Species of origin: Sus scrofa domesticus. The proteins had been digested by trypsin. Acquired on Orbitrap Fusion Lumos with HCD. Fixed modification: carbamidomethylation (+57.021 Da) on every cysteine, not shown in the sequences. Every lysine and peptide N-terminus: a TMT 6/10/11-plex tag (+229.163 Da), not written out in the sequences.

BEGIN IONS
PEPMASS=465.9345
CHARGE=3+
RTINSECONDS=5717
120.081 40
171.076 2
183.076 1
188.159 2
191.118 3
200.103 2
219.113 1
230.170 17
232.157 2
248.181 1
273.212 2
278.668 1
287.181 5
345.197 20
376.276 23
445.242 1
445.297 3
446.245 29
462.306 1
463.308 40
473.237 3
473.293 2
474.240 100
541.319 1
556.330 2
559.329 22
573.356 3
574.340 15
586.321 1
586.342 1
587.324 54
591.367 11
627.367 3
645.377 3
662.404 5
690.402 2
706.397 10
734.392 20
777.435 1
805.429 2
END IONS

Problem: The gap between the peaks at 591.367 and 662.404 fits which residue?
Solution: The residue mass of alanine (A) is 71.037, which matches the gap of 71.037.

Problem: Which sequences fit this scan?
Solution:
* DEIFAQSK: near certain

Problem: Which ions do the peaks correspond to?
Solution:
mz,ion
474.24,b2
587.32,b3
463.31,y2
120.08,imm F
446.25,a2
376.28,y1
559.33,a3
734.39,b4
345.20,b1
230.17,cleaved tag
574.34,y3-NH3
591.37,y3
706.40,a4
662.40,y4
287.18,y3-H2O(2+)
573.36,y3-H2O
645.38,y4-NH3
445.30,y2-H2O
191.12,internal-FA-CO
805.43,b5
232.16,y2(2+)
200.10,internal-AQ
219.11,internal-FA
777.44,a5

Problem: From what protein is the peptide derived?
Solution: Myosin-10 (A0A480HB69), residues 1662 to 1669 (other genes whose proteins hold it: 12).